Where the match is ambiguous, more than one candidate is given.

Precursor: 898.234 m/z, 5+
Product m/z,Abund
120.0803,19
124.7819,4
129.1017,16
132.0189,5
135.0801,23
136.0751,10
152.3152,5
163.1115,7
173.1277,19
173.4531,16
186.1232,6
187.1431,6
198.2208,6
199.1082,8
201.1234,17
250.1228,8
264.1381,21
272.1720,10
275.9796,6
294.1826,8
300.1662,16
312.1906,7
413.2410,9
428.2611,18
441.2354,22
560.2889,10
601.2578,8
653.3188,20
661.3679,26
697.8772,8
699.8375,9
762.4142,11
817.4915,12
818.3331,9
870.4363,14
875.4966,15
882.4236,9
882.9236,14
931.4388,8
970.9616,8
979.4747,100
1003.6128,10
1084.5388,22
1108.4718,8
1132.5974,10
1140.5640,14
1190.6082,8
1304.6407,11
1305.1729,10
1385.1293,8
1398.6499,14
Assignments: 272.1720 -> y2, 979.4747 -> y8, 1398.6499 -> y12, 699.8375 -> y12++, 882.4236 -> y15++, 653.3188 -> y17+++, 1084.5388 -> y19++, 1304.6407 -> y23++, 201.1234 -> b2, 970.9616 -> y17-NH3++, 1140.5640 -> y20-NH3++, 818.3331 -> b15-H2O++, 931.4388 -> b17-H2O++, 173.1277 -> a2, 199.1082 -> int. PT, 294.1826 -> int. IPT-H2O, 312.1906 -> int. IPT, 441.2354 -> int. PTLE, 120.0803 -> imm(F), 882.9236 -> y15++ M+1
Putative peptide: SLFGDDEKETGEESEIIPTLEPLPPHEVPGHQSVFMNEPR - uncertain
Neutral mass: 4486.134 Da

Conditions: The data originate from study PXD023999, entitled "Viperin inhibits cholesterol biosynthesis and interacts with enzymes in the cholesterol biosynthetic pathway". Sample from Homo sapiens. Experimental condition: strain: HEK293T; material: cells; genotype: 3x-FLAG-viperin overexpression; treatment: anti-FLAG pull-down; extract: anti-FLAG immunoprecipitation. Digestion: trypsin. Fragmentation was carried out by HCD, with Orbitrap Fusion as the instrument.